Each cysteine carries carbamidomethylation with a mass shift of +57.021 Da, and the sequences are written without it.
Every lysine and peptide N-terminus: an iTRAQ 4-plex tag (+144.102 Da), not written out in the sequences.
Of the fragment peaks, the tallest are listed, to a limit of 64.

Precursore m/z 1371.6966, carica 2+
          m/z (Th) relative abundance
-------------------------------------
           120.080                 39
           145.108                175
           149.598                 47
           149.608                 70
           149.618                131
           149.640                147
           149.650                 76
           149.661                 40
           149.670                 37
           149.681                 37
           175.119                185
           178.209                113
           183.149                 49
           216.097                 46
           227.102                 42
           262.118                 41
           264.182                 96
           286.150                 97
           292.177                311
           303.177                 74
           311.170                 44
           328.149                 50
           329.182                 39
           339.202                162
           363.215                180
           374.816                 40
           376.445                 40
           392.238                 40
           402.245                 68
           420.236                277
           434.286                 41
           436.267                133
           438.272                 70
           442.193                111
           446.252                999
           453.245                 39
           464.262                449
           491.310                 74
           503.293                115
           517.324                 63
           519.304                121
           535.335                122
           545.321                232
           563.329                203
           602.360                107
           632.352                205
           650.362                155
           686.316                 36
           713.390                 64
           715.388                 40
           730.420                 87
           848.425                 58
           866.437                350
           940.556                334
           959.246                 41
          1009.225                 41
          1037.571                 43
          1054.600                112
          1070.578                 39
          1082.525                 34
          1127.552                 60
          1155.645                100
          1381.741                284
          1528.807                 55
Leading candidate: FATVSTDFNSFPETNPIQVTVQR
Assignment confidence: very high, 99%
PTMs: only the fixed ones
Elemental formula: C120[13C]3H188N31[15N]O39
Precursor mass error: +0.1 ppm
Explained intensity: 79%
Observed mass: 2741.379 Da
Residues whose order the peaks leave open: T6-D7, F8-N9, P12-E13, P16-I17
Assigned peaks: {"y1": 175.12, "y2": 303.18, "y3": 402.25, "y4": 503.29, "y5": 602.36, "y6": 730.42, "y8": 940.56, "y9": 1054.60, "y10": 1155.65, "y12": 1381.74, "y13": 1528.81, "b1": 292.18, "b2": 363.22, "b3": 464.26, "b4": 563.33, "b5": 650.36, "b7": 866.44, "b9": 1127.55, "y2-NH3": 286.15, "y6-NH3": 713.39, "y9-NH3": 1037.57, "b3-H2O": 446.25, "b4-H2O": 545.32, "b5-H2O": 632.35, "b7-H2O": 848.43, "a1": 264.18, "a3": 436.27, "a4": 535.34, "internal TN": 216.10, "internal PE": 227.10, "internal FN": 262.12, "internal QVT-H2O": 311.17, "internal PET": 328.15, "internal QVT": 329.18, "internal PIQ": 339.20, "internal PIQV": 438.27, "internal PETN": 442.19, "internal NPIQ": 453.25, "immonium F": 120.08, "whole tag": 145.11}

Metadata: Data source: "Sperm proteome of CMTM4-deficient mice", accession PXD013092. The sample material stems from Mus musculus. The sample: material: sperm; itraq mix: Cmtm4 knockout and wild type. Proteins were digested with trypsin. Spectrometer: Q Exactive.